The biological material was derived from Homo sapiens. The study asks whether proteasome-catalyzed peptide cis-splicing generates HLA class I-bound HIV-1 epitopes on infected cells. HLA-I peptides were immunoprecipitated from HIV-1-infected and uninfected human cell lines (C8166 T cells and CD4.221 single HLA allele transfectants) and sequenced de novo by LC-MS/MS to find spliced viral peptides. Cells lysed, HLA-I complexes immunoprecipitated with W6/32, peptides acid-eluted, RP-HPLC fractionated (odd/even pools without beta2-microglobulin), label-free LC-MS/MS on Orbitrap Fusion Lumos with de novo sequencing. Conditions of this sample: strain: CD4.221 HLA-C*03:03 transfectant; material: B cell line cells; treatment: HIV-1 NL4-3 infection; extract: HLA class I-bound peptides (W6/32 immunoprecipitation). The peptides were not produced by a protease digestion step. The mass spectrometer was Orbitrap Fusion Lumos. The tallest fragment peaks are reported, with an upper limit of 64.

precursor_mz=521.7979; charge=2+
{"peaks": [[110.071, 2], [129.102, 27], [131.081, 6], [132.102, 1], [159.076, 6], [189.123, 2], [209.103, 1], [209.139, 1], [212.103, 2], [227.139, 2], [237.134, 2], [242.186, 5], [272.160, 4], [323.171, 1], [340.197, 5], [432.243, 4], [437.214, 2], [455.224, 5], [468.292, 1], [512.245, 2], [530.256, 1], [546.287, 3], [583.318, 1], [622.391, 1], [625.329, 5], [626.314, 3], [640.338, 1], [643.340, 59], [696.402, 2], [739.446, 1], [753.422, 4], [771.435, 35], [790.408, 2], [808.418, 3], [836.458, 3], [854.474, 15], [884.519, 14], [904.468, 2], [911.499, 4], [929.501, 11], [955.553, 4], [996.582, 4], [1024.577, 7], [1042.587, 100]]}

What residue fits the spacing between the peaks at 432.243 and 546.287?
For a gap of 114.044, the match is asparagine (N), with residue mass 114.043.

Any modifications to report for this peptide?
No, nothing to report.

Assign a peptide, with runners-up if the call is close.
SAIKPNKDGL, 99%

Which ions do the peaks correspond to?
mz,ion
131.081,a2
132.102,y1
159.076,b2
189.123,y2
212.103,int(PN)
242.186,int(IK)
272.160,b3
340.197,int(KPN)
432.243,y4
455.224,int(PNKD)
468.292,int(KPNK)
512.245,int(PNKDG)
546.287,y5
625.329,y6-H2O
626.314,y6-NH3
643.340,y6
739.446,b7
753.422,y7-H2O
771.435,y7
836.458,b8-H2O
854.474,b8
884.519,y8
911.499,b9
955.553,y9
1042.587,p